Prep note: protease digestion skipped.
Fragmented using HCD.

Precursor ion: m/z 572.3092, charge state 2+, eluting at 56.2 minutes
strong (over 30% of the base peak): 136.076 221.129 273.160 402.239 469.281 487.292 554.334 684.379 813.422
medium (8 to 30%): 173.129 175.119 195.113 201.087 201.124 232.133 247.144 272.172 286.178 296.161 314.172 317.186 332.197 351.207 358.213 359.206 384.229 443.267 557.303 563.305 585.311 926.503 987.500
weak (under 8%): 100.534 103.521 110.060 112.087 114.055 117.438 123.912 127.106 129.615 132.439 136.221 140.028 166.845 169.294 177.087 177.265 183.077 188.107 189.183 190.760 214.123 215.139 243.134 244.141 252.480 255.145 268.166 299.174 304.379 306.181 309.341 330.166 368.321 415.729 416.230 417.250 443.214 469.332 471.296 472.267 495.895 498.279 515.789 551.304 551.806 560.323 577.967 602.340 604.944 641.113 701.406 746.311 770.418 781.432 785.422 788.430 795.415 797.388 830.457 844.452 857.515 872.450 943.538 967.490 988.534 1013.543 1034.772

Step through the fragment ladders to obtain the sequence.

Precursor m/z 572.3092, charge 2+, neutral mass 1142.604 Da.

y series, C-terminal end first, starting from the mass of water plus a proton (19.018):
y1 175.119: +156.101 = R
y2 272.172: +97.053 = P
y3 359.206: +87.034 = S
y5 602.340: +243.134 = a mass that would fit D + K, or R + S
y6 701.406: +99.066 = V
y7 830.457: +129.051 = E
y8 943.538: +113.081 = L/I
Between the last y ion and the whole peptide (MH+): 200.07 = a mass that would fit A + E, or C + P

The b-ion series, read from the N-terminus, with a start of 1.007 (one proton):
b1 114.055: +113.048 = A with the terminal +42.01
b2 201.087: +87.032 = S
b3 314.172: +113.085 = L/I
b4 443.214: +129.042 = E
b? 785.422: +342.208 = unidentified residues
b? 872.450: +87.028 = S
Gap between the last b ion and the whole peptide (MH+, less water): 253.15 = a mass that would fit P + R

These steps get as far as (ac)-ASLEV[gap 243.134]SPR, leaving the gaps open. L stands for leucine or isoleucine, which have the same mass.

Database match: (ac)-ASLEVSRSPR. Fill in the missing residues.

Gap 243.134 -> SR (243.133)
The peptide's calculated mass is 1142.604 Da.

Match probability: 0.99
Fragment matches:
y1 +R 175.12
y2 +P 272.17
y3 +S 359.21
y5 +SR 602.34
y6 +V 701.41
y6^2 351.21
y7 +E 830.46
y7^2 415.73
y8 +L 943.54
y8^2 472.27
y9^2 +S 515.79
b1 +(ac)-A 114.06
b2 +S 201.09
b3 +L 314.17
b4 +E 443.21
b7 +VSR 785.42
b8 +S 872.45
y2-NH3 255.15
y4-NH3 498.28
y5-NH3 585.31
y6-NH3 684.38
y7-NH3 813.42
y8-NH3 926.50
y9-NH3 1013.54
b2-H2O 183.08
b3-H2O 296.16
a3 286.18
a8 844.45
prec-H2O^2 563.31
int(SLE) 330.17
imm R-NH3 112.09